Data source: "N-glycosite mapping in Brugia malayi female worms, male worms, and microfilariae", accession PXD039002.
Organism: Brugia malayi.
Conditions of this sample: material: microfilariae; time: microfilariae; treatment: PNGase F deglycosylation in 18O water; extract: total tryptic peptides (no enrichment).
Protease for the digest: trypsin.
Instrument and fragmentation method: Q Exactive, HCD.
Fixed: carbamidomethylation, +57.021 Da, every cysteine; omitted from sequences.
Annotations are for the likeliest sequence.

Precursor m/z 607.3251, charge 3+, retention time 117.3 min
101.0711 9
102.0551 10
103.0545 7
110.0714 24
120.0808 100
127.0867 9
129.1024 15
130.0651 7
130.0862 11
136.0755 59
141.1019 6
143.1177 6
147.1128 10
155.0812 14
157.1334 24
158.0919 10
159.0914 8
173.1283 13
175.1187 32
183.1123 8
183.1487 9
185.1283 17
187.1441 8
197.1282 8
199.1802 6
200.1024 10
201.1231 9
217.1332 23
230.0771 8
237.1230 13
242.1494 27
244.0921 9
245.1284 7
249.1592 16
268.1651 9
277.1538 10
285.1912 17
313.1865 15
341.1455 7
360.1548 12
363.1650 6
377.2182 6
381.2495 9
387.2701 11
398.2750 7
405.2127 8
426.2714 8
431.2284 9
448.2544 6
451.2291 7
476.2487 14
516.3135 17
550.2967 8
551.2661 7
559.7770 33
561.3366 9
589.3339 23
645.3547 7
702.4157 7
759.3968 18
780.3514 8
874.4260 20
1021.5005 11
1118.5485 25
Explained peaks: 102.0551 Imm-E, 120.0808 Imm-F, 136.0755 Imm-Y, 157.1334 a2, 158.0919 y1-17, 175.1187 y1, 185.1283 b2, 200.1024 internal-AGA, 217.1332 internal-PF-28, 230.0771 internal-DN, 242.1494 b3, 244.0921 internal-NE, 245.1284 internal-PF, 249.1592 internal-IY-28, 277.1538 internal-IY, 285.1912 a4, 313.1865 b4, 360.1548 internal-PFD, 387.2701 y3, 398.2750 a5, 405.2127 internal-GAIY, 426.2714 b5, 516.3135 y4, 551.2661 y9-17^2, 559.7770 y9^2, 561.3366 a6, 589.3339 b6, 645.3547 y5, 702.4157 b7, 759.3968 y6, 874.4260 y7, 1021.5005 y8, 1118.5485 y9
Peptide: LAGAIYLPFDNEEVLR
How sure: 0.99
Modified residues: none
Monoisotopic mass: 1818.9516 Da
Explained intensity: 68%
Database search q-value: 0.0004
Precursor neutral mass: 1818.953 Da